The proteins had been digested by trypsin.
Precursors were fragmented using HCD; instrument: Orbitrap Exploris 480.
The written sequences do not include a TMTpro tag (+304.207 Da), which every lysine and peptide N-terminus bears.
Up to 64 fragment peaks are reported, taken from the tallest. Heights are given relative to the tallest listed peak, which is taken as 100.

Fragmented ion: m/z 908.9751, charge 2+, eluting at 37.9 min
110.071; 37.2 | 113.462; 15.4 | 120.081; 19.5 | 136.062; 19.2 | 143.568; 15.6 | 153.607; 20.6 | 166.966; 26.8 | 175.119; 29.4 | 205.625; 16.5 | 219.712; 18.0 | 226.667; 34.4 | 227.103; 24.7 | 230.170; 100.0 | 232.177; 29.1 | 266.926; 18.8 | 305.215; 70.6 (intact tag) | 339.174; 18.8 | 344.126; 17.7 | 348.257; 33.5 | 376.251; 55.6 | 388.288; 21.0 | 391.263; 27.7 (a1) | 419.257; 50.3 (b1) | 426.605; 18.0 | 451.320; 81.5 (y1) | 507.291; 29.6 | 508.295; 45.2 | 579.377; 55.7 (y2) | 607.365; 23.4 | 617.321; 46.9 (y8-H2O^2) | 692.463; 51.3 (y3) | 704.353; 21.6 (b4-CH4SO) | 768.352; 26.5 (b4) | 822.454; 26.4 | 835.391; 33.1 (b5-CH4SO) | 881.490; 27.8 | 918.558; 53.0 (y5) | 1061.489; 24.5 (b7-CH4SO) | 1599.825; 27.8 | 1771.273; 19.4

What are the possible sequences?
NM(ox)DSMPELQK (prob. 95%)